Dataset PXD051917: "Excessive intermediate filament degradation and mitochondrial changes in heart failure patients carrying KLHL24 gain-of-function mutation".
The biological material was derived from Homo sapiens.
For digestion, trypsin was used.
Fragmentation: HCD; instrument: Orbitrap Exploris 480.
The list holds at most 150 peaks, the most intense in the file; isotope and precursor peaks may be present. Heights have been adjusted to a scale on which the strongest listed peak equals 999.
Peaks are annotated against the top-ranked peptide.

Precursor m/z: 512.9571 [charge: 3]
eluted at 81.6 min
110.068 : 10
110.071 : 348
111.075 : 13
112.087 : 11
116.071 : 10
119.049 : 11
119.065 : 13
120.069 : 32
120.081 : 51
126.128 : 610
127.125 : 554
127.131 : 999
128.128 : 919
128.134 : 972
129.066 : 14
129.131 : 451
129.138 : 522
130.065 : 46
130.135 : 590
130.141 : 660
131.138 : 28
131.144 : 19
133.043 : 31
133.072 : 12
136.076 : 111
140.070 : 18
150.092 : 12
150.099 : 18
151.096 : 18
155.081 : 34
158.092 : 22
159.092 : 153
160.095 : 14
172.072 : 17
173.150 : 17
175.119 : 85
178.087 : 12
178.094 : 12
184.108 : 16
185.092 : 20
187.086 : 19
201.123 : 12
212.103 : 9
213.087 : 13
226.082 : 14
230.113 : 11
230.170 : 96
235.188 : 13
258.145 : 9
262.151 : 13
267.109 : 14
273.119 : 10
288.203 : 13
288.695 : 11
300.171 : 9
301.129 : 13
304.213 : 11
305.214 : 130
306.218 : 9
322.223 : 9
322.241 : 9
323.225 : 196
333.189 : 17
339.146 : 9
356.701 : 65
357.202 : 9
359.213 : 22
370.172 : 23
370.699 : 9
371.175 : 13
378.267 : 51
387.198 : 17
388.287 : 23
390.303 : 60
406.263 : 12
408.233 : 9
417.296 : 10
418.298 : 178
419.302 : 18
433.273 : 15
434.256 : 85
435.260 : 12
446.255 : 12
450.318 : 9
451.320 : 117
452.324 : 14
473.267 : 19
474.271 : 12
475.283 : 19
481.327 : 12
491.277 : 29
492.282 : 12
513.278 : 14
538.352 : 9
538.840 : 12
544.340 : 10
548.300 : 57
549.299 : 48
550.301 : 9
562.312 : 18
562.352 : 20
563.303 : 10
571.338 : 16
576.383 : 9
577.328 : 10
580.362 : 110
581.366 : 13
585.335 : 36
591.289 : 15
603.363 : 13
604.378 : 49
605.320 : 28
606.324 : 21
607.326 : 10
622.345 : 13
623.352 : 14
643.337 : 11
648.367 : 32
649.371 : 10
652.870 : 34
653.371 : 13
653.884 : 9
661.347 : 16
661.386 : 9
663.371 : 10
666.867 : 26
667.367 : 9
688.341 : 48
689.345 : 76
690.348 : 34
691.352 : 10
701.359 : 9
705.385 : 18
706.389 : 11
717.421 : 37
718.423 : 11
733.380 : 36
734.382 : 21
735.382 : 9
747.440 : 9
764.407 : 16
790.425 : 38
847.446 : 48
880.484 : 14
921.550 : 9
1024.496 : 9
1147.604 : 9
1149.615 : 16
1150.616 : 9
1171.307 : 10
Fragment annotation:
y1 +R	175.119
y6	648.367
y7 +V	747.440
b1 +(+304.21)-Q	433.273
b2 +D	548.300
b3 +L	661.386
b4 +E	790.425
y1-NH3	158.092
imm R-NH3	112.087
whole tag	305.214
reporter	126.128
reporter	127.125
reporter	127.131
reporter	128.128
reporter	128.134
reporter	129.131
reporter	129.138
reporter	130.135
reporter	130.141
reporter	131.138
reporter	131.144
whole tag isotope	306.218
y6 isotope	649.371
Assignment: (+304.21)-QDLEVVSSTVR, fairly high, 90%
Modifications: a TMTpro tag on the N-terminus; Calculated monoisotopic mass: 1535.8480 Da; Precursor mass error: +1.0 ppm; Share of listed intensity explained: 66%; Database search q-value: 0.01; Taxon: Homo sapiens
Another precursor seems to contribute: (+304.21)-EGNQIPGFPDR, charge 3, m/z 511.94; its peaks: y3 387.198, b2 491.277, y5 591.289, b3 605.320, y6 688.341, b4 733.380, b8 1147.604